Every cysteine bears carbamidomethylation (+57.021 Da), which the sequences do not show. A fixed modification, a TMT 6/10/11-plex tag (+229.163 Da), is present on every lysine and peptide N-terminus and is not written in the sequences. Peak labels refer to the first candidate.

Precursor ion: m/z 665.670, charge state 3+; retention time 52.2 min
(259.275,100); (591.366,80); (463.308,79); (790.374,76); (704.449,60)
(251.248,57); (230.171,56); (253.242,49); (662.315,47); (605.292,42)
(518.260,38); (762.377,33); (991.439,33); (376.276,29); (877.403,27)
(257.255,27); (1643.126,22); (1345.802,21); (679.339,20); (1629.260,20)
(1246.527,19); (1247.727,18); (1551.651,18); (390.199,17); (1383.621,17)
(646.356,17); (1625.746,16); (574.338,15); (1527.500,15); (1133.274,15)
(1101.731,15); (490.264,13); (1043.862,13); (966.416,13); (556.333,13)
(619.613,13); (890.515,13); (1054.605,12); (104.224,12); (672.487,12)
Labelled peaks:
| m/z | ion |
|---|---|
| 376.276 | y1 +K |
| 463.308 | y2 +S |
| 591.366 | y3 +Q |
| 704.449 | y4 +L |
| 890.515 | y6 +GE |
| 390.199 | b1 +C |
| 518.260 | b2 +Q |
| 605.292 | b3 +S |
| 662.315 | b4 +G |
| 790.374 | b5 +Q |
| 877.403 | b6 +S |
| 991.439 | b7 +N |
| 574.338 | y3-NH3 |
| 490.264 | a2 |
| 762.377 | a5 |
| 230.171 | whole tag |
Sequence: CQSGQSNNGELQSK (high, 99%)
Formula: C74[13C]8H137N23[15N]2O30S
Monoisotopic mass: 1993.9893 Da
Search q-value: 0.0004
Protein: Putative C1q domain containing protein MgC1q11 (MgC1q11, F0V448)
Residues: 41-54
Species: Mytilus galloprovincialis
Measured neutral mass: 1993.988 Da
Order taken from the database: G9-E10

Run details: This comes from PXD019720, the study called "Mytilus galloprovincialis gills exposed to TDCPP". Organism(s): Mytilus galloprovincialis. The digestion used trypsin. The spectra were recorded on LTQ Orbitrap Elite.